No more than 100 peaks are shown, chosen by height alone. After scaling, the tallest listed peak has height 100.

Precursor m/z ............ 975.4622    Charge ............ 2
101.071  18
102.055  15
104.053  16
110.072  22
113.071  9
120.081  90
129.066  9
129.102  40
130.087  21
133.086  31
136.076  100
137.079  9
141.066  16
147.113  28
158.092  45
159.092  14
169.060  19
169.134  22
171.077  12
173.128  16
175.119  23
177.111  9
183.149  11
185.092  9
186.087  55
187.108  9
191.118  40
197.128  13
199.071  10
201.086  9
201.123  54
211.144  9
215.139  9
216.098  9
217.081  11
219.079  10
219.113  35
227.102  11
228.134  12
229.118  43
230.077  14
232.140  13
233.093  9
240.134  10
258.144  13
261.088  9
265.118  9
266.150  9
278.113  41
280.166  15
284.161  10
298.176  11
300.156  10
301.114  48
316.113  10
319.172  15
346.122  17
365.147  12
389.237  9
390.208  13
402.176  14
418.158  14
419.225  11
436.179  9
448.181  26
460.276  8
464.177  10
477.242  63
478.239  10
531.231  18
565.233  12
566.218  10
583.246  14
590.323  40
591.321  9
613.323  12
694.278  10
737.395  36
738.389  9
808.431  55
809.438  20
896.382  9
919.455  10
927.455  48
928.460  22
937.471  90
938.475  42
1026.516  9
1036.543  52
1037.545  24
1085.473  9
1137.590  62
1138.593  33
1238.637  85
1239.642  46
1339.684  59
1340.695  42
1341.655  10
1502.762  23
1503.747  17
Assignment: FAGGDYTTTVEAFISASGR
Match probability: 0.99
Other possibilities: none in contention
Calculated monoisotopic mass: 1948.9167 Da
Mass error: -3.5 ppm
Matched intensity: 65%
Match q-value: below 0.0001
Observed mass: 1948.910 Da
Fragment matches:
| m/z | ion |
|---|---|
| 136.076 | imm Y |
| 937.471 | y9 |
| 120.081 | imm F |
| 1238.637 | y12 |
| 477.242 | y5 |
| 1137.590 | y11 |
| 1339.684 | y13 |
| 808.431 | y8 |
| 186.087 | int AGG |
| 201.123 | int TV |
| 1036.543 | y10 |
| 301.114 | int AGGD |
| 1239.642 | y12 isotope |
| 158.092 | y1-NH3 |
| 229.118 | int VE |
| 1340.695 | y13 isotope |
| 938.475 | y9 isotope |
| 590.323 | y6 |
| 191.118 | a2 |
| 737.395 | y7 |
| 219.113 | b2 |
| 1138.593 | y11 isotope |
| 448.181 | b5 |
| 1037.545 | y10 isotope |
| 175.119 | y1 |
| 1502.762 | y14 |
| 809.438 | y8 isotope |
| 101.071 | int AG-CO |
| 173.128 | int TV-CO |
| 102.055 | imm E |
| 319.172 | y3 |
| 230.077 | int GGD |
| 232.140 | y2 |
| 390.208 | y4 |
| 300.156 | int VEA |
| 694.278 | b7-H2O |
| 919.455 | y9-H2O |
| 137.079 | imm Y isotope |
| 201.086 | int EA |
| 129.066 | int AG |
| 265.118 | int YT |
| 216.098 | int ASG |
| 896.382 | b9-H2O |

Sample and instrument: The sample originates from Drosophila melanogaster. Digestion protease: trypsin. Acquisition details: instrument Q Exactive, fragmentation HCD.